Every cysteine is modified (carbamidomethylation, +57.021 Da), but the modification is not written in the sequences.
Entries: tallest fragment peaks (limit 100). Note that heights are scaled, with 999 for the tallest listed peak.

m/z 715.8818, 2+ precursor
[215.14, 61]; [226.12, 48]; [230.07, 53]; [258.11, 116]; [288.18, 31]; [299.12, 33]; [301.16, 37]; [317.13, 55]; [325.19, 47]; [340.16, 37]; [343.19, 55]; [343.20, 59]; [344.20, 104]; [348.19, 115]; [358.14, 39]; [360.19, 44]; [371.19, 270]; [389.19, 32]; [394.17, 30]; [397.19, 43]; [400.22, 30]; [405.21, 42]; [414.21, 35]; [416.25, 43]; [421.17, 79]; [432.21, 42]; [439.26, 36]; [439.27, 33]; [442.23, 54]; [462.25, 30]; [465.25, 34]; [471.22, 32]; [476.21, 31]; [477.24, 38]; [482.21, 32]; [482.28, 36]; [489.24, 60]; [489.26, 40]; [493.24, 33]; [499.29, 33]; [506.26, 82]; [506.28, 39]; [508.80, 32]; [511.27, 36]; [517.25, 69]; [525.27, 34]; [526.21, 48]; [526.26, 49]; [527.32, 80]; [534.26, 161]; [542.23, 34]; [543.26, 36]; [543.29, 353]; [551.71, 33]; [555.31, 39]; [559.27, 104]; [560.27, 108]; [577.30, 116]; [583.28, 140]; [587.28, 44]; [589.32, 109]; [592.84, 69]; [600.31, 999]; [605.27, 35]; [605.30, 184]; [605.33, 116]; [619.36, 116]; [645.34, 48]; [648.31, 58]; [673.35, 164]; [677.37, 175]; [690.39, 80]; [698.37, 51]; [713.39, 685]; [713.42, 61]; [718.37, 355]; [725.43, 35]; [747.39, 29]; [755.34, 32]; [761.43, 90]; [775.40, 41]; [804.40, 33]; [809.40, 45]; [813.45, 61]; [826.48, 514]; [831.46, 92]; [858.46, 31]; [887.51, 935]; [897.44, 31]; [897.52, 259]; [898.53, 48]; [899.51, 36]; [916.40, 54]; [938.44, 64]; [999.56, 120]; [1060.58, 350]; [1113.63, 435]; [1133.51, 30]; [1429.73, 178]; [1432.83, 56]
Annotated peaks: y6 (543.29) | y7 (600.31) | y8 (713.39) | y9 (826.48) | y10 (897.52) | y11 (1060.58) | b3 (258.11) | b4 (371.19) | b5 (534.26) | b6 (605.30) | b7 (718.37) | b8 (831.46) | y6-NH3 (526.26) | y7-NH3 (583.28) | b6-H2O (587.28) | b8-H2O (813.45) | a5 (506.26) | a6 (577.30) | PNGA internal (340.16) | LYA internal (348.19) | ELYA internal (477.24)
Top candidate: AGELYALLGPNGAGK [confident]
Monoisotopic mass: 1429.7565 Da | Share of listed intensity explained: 47% | Cleavages seen: 7 of 14 | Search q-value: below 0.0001 | Organism: Caulobacter vibrioides | Observed mass: 1429.749 Da | Order taken from the database: A1-E3, P10-K15

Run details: The specimen is from Caulobacter vibrioides NA1000. Experimental condition: strain: NA1000; material: whole cells. Digestion was done with trypsin. The peptides were measured on timsTOF Pro.